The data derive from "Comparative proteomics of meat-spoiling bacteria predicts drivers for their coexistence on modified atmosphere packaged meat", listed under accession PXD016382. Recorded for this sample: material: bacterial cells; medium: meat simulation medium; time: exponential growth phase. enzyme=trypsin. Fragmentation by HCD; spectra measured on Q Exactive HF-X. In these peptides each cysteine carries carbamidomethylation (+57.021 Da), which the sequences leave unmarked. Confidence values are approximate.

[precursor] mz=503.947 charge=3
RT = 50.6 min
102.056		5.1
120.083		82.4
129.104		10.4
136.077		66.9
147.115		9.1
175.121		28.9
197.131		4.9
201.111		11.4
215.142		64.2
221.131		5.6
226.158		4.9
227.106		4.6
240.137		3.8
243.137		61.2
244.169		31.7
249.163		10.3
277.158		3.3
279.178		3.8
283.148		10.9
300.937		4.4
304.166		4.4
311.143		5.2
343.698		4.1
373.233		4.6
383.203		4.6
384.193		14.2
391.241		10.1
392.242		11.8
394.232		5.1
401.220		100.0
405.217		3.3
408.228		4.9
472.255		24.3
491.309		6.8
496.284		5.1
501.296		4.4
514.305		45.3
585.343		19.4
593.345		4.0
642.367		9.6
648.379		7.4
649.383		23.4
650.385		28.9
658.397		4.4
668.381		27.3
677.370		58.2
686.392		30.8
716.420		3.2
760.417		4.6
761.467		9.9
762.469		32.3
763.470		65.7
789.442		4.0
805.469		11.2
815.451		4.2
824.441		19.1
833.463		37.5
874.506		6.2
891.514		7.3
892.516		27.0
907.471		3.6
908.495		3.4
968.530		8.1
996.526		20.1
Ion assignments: 175.121 is y1+ +R, 304.166 is y2+ +E, 401.220 is y3+ +P, 201.111 is y3++, 514.305 is y4+ +L, 677.370 is y5+ +Y, 824.441 is y6+ +F, 472.255 is b4+, 585.343 is b5+ +L, 686.392 is b6+ +T, 343.698 is b6++, 833.463 is b7+ +F, 996.526 is b8+ +Y, 384.193 is y3-NH3+, 907.471 is y7-H2O+, 668.381 is b6-H2O+, 815.451 is b7-H2O+, 408.228 is b7-H2O++, 658.397 is a6+, 805.469 is a7+, 968.530 is a8+, 197.131 is internal-LT-H2O, 215.142 is internal-LT, 227.106 is internal-PE, 249.163 is internal-YL-CO, 277.158 is internal-YL, 283.148 is internal-FY-CO, 311.143 is internal-FY, 102.056 is imm(E), 120.083 is imm(F), 136.077 is imm(Y)
Leading candidate: IRSDLTFYLPER
Est. probability: 99%
Formula: C69H108N18O20; Matched intensity: 63%; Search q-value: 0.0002; Organism: Carnobacterium maltaromaticum; Observed mass: 1508.819 Da; Stretches of unproven order: I1-D4